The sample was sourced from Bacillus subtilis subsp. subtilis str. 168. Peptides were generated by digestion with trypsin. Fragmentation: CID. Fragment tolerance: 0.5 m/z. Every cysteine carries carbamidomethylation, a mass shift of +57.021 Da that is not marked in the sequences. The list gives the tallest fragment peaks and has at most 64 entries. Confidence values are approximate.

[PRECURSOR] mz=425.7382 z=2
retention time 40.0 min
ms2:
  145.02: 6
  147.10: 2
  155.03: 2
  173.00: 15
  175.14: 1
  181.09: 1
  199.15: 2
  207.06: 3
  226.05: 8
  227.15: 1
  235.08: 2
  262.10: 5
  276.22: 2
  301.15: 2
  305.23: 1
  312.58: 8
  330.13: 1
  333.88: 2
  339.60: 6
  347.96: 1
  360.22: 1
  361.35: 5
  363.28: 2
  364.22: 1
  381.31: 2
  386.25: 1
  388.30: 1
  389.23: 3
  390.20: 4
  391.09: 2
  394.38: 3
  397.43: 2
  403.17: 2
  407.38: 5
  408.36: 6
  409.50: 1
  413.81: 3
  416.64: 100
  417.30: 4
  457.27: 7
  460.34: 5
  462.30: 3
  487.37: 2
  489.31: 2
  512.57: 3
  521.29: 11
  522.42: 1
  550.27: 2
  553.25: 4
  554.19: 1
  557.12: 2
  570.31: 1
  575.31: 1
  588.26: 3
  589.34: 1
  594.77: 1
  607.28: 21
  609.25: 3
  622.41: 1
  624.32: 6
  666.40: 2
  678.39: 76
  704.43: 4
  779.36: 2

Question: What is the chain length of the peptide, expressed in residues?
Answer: Number of residues: 8.

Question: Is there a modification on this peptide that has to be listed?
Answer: Modifications to report: none.

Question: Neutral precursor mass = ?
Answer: 849.462 Da, found by subtracting 1.00728 from the m/z and multiplying the difference by 2.

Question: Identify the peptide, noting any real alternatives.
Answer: ATAFAIEK
Conf.: 99%

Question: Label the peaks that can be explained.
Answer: y3 (389.23), y4 (460.34), y5 (607.28), y6 (678.39), y7^2+ (390.20), b2 (173.00), b5 (462.30), b7 (704.43), b3-18 (226.05), parent-18^2+ (416.64)

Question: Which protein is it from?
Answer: Phenylalanine--tRNA ligase beta subunit (pheT, P17922), residues 529 to 536.

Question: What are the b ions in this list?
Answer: b2, b5 and b7.

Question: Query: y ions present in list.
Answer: y3, y4, y5, y6 and y7.